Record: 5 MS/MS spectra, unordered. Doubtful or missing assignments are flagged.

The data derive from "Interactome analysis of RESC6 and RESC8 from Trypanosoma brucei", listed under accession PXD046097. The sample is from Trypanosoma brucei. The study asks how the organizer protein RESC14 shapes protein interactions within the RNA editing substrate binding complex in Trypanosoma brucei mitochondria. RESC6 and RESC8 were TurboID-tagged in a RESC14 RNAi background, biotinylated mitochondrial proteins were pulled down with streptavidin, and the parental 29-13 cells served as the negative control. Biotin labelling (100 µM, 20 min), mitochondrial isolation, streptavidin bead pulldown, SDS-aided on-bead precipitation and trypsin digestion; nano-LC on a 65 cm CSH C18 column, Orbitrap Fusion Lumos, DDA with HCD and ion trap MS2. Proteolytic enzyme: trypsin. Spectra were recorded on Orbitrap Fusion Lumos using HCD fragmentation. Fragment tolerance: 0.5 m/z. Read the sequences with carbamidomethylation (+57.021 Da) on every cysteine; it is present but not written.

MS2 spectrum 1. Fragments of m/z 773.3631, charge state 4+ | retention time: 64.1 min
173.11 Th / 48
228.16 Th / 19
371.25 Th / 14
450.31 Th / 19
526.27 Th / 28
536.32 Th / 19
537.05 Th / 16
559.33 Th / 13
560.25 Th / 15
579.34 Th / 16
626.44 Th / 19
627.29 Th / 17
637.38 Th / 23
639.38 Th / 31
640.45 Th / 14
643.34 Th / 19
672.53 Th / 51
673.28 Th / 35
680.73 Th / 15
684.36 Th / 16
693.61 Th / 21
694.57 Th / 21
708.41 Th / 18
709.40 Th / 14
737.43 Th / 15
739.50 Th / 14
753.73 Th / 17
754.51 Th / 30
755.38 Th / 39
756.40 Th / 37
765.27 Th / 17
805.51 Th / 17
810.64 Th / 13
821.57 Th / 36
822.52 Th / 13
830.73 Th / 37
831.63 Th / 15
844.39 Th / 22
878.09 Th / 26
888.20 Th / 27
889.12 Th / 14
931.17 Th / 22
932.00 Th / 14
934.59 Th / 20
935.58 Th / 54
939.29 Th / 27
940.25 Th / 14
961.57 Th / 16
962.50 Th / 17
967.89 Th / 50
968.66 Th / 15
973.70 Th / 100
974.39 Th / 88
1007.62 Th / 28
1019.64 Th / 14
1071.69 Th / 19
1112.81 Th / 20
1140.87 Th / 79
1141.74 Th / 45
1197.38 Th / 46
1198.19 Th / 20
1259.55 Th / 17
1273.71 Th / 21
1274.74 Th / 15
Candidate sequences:
1. ATNGDTHLGGEDFDLCLSDHILEEFRK at M+1 (moderate, 75%)
2. ATN[Deamidated]GDTHLGGEDFDLCLSDHILEEFRK (very weak, 15%)
3. something unlisted (very weak, 10%)
From protein: Heat shock 70 kDa protein, mitochondrial, putative (Tb06.4F7.750, Q585X3) | Residues: 240-266
Annotated peaks under the best match:
173.11 → b2
450.31 → y3
536.32 → y8^2
560.25 → b6
579.34 → y4
637.38 → y10^2
708.41 → y5
821.57 → y6
822.52 → y6+i
830.73 → y13^2
878.09 → y22^3
888.20 → y14^2
934.59 → y7
935.58 → y24^3
961.57 → y15^2
1071.69 → y8
1140.87 → y19^2
1197.38 → y20^2
1273.71 → y10
1274.74 → y10+i

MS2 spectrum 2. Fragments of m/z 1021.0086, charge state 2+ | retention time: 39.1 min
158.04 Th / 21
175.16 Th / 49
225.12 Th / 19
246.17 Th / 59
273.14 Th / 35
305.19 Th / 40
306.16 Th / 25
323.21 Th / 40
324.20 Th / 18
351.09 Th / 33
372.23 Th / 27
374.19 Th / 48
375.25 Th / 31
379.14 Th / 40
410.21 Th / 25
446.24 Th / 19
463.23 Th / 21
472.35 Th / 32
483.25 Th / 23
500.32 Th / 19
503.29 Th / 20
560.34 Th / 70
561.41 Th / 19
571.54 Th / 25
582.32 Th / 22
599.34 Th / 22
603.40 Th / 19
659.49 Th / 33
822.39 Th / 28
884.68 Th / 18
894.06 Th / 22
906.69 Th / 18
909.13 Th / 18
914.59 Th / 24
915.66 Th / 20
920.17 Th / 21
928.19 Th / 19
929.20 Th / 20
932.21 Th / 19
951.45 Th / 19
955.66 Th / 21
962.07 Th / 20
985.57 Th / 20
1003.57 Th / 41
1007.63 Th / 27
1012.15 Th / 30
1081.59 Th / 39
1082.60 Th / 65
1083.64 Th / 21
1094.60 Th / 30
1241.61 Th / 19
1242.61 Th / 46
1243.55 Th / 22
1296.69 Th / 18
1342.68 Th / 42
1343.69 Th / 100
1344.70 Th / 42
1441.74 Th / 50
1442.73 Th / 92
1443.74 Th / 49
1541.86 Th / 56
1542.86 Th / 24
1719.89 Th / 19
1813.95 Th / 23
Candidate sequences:
1. KVSNAVVTCPAYFNDAQR at M+1 (strong, 85%)
2. something unlisted (very weak, 15%)
Elemental formula: C88H138N26O28S | From protein: Heat shock 70 kDa protein, mitochondrial, putative (Tb06.4F7.750, Q585X3) | Residues: 159-176
Annotated peaks:
175.16 → y1
374.19 → y3
483.25 → b5-NH3
500.32 → b5
571.54 → a6
582.32 → b6-NH3
599.34 → b6
603.40 → y5
1081.59 → y9
1241.61 → y10
1342.68 → y11
1441.74 → y12
1719.89 → b16-H2O

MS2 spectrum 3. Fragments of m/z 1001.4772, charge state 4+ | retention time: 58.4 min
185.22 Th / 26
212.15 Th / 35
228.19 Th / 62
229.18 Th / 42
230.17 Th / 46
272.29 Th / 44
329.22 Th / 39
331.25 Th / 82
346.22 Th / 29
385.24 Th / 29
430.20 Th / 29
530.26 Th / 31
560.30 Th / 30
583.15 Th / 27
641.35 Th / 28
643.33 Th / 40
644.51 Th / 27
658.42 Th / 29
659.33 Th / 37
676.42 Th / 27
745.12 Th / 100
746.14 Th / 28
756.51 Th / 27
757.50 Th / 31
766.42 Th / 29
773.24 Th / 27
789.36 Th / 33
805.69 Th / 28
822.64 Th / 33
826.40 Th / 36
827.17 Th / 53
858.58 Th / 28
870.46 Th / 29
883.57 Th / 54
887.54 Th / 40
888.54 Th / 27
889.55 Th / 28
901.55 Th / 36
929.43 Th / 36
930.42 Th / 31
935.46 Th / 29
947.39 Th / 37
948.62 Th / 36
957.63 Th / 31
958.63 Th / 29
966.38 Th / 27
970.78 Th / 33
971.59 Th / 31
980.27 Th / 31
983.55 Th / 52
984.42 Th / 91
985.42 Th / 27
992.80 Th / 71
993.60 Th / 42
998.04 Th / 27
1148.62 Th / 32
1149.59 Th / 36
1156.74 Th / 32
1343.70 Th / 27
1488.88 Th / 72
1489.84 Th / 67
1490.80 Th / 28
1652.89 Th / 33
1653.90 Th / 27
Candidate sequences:
1. NNYANVDIIM[Oxidation]QTAVQNSCNAIYPGWGHASENPALPR at M+1 (weak, 60%)
2. NNYANVDIIM[Oxidation]QTAVQN[Deamidated]SCNAIYPGWGHASENPALPR (very weak, 10%)
3. NNYANVDIIM[Oxidation]QTAVQNSCN[Deamidated]AIYPGWGHASENPALPR (very weak, 5%)
4. NNYANVDIIM[Oxidation]QTAVQNSCNAIYPGWGHASEN[Deamidated]PALPR (very weak, 5%)
5. something unlisted (very weak, 20%)
Annotated peaks under the best match:
272.29 → y2
385.24 → y3
560.30 → b5-NH3
583.15 → b10^2
658.42 → b6-H2O
676.42 → b6
745.12 → y14^2
870.46 → y24^3
883.57 → y8
1148.62 → y11
1488.88 → y14
1489.84 → y14+i

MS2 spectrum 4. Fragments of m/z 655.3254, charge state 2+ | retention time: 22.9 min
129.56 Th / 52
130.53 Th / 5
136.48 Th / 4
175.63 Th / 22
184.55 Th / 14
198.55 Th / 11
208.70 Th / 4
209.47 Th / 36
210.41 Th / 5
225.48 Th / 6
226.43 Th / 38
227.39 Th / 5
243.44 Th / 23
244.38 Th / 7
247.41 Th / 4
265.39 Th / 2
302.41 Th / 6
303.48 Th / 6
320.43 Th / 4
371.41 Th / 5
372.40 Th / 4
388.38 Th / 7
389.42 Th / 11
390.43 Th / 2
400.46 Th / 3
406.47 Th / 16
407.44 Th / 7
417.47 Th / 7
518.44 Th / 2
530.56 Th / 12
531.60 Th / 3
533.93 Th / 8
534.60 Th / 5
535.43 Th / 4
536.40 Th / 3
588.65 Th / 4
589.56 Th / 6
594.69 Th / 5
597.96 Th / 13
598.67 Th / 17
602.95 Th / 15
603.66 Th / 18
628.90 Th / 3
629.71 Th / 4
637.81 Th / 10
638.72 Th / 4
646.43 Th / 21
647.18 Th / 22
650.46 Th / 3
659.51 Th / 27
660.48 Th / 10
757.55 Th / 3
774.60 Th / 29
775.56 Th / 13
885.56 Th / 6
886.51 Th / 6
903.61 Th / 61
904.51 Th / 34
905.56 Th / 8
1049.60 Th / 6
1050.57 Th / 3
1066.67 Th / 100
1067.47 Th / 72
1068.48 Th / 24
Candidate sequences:
1. N[Deamidated]KYEDEINKR (moderate, 80%)
2. NKYEDEINKR at M+1 (very weak, 10%)
Annotated peaks under the best match:
389.42 → b3-H2O
400.46 → y3-NH3
417.47 → y3
518.44 → b4-H2O
530.56 → y4
531.60 → y4+i
533.93 → y8^2
536.40 → b4
597.96 → y9^2
646.43 → precursor-H2O^2
659.51 → y5
660.48 → y5+i
757.55 → y6-NH3
774.60 → y6
775.56 → y6+i
885.56 → y7-H2O
903.61 → y7
904.51 → y7+i
1049.60 → y8-NH3
1050.57 → y8-NH3+i
1066.67 → y8
1067.47 → y8+i

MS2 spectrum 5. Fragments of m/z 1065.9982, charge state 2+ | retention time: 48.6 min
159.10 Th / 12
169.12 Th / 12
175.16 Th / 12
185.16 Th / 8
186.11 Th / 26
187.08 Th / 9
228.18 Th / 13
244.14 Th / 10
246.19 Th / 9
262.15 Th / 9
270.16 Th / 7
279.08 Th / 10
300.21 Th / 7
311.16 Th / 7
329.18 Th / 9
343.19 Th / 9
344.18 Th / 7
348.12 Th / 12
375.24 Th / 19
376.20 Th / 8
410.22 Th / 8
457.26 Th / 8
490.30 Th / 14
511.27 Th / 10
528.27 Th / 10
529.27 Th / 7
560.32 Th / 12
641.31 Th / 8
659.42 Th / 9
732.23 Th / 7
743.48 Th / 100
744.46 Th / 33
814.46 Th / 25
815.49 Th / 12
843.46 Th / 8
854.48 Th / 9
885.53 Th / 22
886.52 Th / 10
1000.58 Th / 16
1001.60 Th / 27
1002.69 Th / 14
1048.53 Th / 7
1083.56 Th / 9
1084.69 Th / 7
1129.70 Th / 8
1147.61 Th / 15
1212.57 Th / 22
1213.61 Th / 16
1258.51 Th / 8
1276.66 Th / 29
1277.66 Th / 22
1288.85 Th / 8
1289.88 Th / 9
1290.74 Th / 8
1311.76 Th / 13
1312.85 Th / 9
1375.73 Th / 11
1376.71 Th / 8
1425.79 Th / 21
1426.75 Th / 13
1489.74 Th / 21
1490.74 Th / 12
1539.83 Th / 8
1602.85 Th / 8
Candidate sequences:
1. GQ[Deamidated]VGGEINVEM[Oxidation]DAAPGVDLSR (very weak, 35%)
2. GQVGGEIN[Deamidated]VEM[Oxidation]DAAPGVDLSR (very weak, 35%)
3. GQVGGEINVEM[Oxidation]DAAPGVDLSR at M+1 (very weak, 15%)
From protein: Keratin, type I cytoskeletal 17 (KRT17, Q04695) | Residues: 231-251
Annotated peaks under the best match:
159.10 → a2
169.12 → b2-H2O
175.16 → y1
187.08 → b2
244.14 → y2-H2O
262.15 → y2
343.19 → b4
375.24 → y3
490.30 → y4
511.27 → b6-H2O
529.27 → b6
743.48 → y7
744.46 → y7+i
814.46 → y8
815.49 → y8+i
885.53 → y9
886.52 → y9+i
1000.58 → y10
1147.61 → y11
1258.51 → y12-H2O
1276.66 → y12
1277.66 → y12+i
1375.73 → y13
1376.71 → y13+i
1489.74 → y14
1490.74 → y14+i
1602.85 → y15